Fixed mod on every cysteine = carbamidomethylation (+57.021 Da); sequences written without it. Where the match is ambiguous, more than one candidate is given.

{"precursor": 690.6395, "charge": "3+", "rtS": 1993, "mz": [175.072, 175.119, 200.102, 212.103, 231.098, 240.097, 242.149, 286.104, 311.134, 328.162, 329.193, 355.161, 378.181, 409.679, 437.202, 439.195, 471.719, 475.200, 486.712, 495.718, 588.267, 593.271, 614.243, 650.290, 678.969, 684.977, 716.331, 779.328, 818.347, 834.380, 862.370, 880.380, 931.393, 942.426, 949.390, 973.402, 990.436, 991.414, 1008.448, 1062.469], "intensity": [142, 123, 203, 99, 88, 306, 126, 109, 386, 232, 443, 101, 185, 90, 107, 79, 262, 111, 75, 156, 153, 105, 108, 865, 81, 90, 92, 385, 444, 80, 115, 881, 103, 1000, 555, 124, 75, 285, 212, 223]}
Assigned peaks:
ion	m/z
y3	378.181
y5	593.271
y6	650.290
y7	779.328
y8	880.380
y9	1008.448
b2	175.072
b7	818.347
b7++	409.679
b8	949.390
b8++	475.200
b9	1062.469
y8-H2O	862.370
y9-H2O	990.436
y9-NH3	991.414
y9-H2O++	495.718
b3-H2O	286.104
b8-H2O	931.393
p-NH3+++	684.977
internal TE	231.098
internal LQ	242.149
Peptide call: SSEEKQEMLQTEGSQCAK
Confidence: very strong, 99%
PTMs: only the fixed ones
Molecular formula: C81H136N24O35S2
Precursor error: -3.6 ppm
Matched intensity: 57%
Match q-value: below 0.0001
Measured neutral mass: 2068.897 Da
Stretches of unproven order: E3-E7, S14-Q15, C16-K18

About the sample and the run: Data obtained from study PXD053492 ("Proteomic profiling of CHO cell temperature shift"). Material from Cricetulus griseus was analysed. The sample: strain: CHO-K1 (monoclonal antibody producing); material: cells; medium: SFM-II; treatment: 37 °C (no shift). Protein digestion was performed with trypsin. Instrument: Orbitrap Eclipse, HCD.